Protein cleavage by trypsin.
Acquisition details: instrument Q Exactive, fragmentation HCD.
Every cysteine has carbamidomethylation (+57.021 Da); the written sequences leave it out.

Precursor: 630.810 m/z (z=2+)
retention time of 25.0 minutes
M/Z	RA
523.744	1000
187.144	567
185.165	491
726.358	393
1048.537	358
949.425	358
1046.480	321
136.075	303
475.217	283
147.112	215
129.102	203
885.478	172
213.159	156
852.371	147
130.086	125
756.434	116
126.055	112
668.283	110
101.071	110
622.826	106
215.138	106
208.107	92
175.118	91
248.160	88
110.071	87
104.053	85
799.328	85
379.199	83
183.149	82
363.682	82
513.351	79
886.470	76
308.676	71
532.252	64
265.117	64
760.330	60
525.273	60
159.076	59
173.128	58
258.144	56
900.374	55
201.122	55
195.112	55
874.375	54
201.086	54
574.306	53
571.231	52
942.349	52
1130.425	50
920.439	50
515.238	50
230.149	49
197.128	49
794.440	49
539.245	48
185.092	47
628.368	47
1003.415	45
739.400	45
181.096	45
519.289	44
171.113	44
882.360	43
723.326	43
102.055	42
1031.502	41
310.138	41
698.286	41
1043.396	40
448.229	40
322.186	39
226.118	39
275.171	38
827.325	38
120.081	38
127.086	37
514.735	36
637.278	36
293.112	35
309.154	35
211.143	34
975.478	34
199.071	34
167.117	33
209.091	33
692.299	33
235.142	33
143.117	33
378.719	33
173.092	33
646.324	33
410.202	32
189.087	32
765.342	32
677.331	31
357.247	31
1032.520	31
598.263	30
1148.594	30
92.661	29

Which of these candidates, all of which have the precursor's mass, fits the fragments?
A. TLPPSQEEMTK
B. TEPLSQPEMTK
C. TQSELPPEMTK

A, TLPPSQEEMTK. b and y ions matched to peaks: 11 for A, 3 for B and 4 for C.

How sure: almost certain, 99%
Assigned peaks: 101.07 imm(Q), 102.06 imm(E), 104.05 imm(M), 129.10 y1-H2O, 130.09 y1-NH3, 147.11 y1, 187.14 a2, 197.13 b2-H2O, 215.14 b2, 230.15 y2-H2O, 248.16 y2, 310.14 y5-H2O^2, 379.20 y3, 410.20 PPSQ internal, 475.22 y8^2, 514.74 y9-H2O^2, 523.74 y9^2, 539.25 PPSQE internal, 571.23 PSQEE internal, 637.28 y5, 668.28 PPSQEE internal, 765.34 y6, 852.37 y7, 949.43 y8, 1046.48 y9